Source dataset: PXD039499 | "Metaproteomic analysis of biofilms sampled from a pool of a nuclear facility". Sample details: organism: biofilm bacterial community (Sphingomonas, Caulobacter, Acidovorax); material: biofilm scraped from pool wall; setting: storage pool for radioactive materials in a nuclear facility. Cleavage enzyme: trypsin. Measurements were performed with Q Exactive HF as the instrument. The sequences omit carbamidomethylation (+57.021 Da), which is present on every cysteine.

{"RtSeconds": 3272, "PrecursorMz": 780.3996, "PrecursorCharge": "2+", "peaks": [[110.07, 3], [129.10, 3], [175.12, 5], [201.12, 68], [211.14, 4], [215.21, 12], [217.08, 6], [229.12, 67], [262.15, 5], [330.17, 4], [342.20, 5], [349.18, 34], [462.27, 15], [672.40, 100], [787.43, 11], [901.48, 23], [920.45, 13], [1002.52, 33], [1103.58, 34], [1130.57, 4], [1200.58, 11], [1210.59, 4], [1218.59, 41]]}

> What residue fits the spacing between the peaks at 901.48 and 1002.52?
Subtraction gives 101.04, which matches the residue mass of threonine (T) (101.05).

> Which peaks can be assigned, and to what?
175.12  y1+
262.15  y2+
349.18  y3+
462.27  y4+
672.40  y6+
787.43  y7+
901.48  y8+
1002.52  y9+
1103.58  y10+
1218.59  y11+
229.12  b2+
342.20  b3+
1200.58  y11-H2O+
201.12  a2+
211.14  int PI
217.08  int DT
330.17  int LDT

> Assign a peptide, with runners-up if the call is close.
DLLDTTNDPIISSR
Posterior probability: 0.99

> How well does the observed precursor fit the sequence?
Theoretical m/z 780.3992; mass error +0.5 ppm.

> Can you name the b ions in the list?
b2 and b3.

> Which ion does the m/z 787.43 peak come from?
The peak at m/z 787.43 comes from y7+, that is, the last 7 residues (DPIISSR), charge 1+.